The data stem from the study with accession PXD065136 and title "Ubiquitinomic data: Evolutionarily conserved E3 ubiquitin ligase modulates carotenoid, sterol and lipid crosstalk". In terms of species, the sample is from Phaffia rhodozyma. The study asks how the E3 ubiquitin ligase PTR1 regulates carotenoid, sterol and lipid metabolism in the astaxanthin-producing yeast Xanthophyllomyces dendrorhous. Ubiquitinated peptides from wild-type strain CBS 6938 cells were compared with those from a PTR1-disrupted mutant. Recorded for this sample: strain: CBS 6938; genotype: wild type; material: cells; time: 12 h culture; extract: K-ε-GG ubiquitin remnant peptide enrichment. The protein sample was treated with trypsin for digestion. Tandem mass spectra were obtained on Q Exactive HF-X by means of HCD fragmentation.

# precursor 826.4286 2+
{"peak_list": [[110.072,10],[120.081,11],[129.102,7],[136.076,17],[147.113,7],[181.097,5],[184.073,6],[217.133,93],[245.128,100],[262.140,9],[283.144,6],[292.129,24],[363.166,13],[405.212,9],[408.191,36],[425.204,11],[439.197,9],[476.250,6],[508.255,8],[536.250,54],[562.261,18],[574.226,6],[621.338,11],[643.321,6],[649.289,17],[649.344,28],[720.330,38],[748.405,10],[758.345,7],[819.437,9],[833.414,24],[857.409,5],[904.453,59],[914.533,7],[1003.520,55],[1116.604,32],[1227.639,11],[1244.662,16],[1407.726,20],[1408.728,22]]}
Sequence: PFYQLVAIASHYDK
Match probability: 0.99
Chemical formula: C79H114N18O21
Share of listed intensity explained: 86%
Bond coverage: 12 of 13
Protein: Mitochondrial ribosomal protein MRP17 (A0A0F7SJV9)
Location: 2-15
Precursor neutral mass: 1650.843 Da
Order not shown by the fragments: P1-F2
What each peak is:
- Imm-H, 110.07
- Imm-F, 120.08
- y1-H2O, 129.10
- Imm-Y, 136.08
- y1, 147.11
- a2, 217.13
- b2, 245.13
- y2, 262.14
- internal YQ, 292.13
- internal YQL, 405.21
- b3, 408.19
- y3, 425.20
- internal FYQ, 439.20
- a4, 508.26
- b4, 536.25
- y4, 562.26
- y5, 649.29
- y6, 720.33
- b6, 748.41
- b7, 819.44
- y7, 833.41
- y8, 904.45
- y9, 1003.52
- y10, 1116.60
- y11, 1244.66
- y12, 1407.73
- y12 M+1, 1408.73